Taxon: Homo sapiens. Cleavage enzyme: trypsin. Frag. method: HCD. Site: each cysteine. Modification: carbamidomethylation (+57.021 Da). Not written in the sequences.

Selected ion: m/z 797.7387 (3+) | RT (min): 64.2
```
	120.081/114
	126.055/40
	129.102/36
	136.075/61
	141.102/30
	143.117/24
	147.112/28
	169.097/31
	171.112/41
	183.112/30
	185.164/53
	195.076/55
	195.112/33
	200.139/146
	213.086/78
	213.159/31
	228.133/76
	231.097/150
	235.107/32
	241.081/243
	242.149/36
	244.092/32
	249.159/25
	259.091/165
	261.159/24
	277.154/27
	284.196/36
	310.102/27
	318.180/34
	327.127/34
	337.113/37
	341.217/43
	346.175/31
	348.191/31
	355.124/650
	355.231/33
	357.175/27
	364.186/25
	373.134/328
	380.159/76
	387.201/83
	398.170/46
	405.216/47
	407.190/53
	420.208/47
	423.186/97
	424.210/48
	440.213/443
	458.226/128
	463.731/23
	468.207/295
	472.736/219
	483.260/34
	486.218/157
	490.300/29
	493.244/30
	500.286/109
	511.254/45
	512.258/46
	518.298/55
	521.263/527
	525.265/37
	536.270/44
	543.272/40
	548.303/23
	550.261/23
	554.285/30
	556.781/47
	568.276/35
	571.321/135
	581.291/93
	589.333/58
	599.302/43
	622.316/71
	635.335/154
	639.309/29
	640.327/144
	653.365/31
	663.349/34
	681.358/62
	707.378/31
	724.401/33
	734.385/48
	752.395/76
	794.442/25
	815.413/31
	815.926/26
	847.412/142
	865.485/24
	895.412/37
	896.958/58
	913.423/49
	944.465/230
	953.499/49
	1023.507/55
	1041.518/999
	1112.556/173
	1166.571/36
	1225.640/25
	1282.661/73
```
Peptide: EENIIYSFLGLAPPPDSKGSEK
Confidence in the match: 0.99
Mods: none
Formula: C108H167N25O36
Monoisotopic mass: 2390.2006 Da
Error: -2.6 ppm
Explained intensity: 75%
Bonds covered: 14 of 21
Protein match: SH3 domain-binding glutamic acid-rich protein (SH3BGR, P55822)
Precursor neutral mass: 2390.194 Da
Order not shown by the fragments: Y6-L9, P15-D16, G19-E21
Assigned peaks: 120.081 imm(F), 129.102 y1-H2O, 136.075 imm(Y), 141.102 internal AP-CO, 143.117 internal LG-CO, 147.112 y1, 169.097 internal AP, 171.112 internal LG, 195.112 internal PP, 200.139 internal NI-CO, 213.086 internal PD, 228.133 internal NI, 231.097 a2, 235.107 internal SF, 241.081 b2-H2O, 242.149 internal GLA, 244.092 internal EN, 249.159 internal IY-CO, 259.091 b2, 261.159 internal FL, 277.154 internal IY, 284.196 internal LGL, 318.180 internal FLG, 341.217 internal NII, 346.175 internal IYS-H2O, 348.191 internal SFL, 355.124 b3-H2O, 355.231 internal LGLA, 357.175 internal ENI, 364.186 internal IYS, 373.134 b3, 380.159 internal YSF-H2O, 398.170 internal YSF, 407.190 internal PPPD, 420.208 y4, 424.210 y8^2+, 458.226 a4, 463.731 y9-H2O^2+, 468.207 b4-H2O, 472.736 y9^2+, 486.218 b4, 511.254 internal IYSF, 512.258 y10-H2O^2+, 521.263 y10^2+, 525.265 internal PPDSK, 548.303 y5, 556.781 y11^2+, 581.291 b5-H2O, 599.302 b5, 622.316 internal PPPDSK, 635.335 y6, 847.412 y8, 896.958 y17^2+, 944.465 y9, 953.499 y18^2+, 1023.507 y10-H2O, 1041.518 y10, 1112.556 y11, 1166.571 b10, 1225.640 y12, 1282.661 y13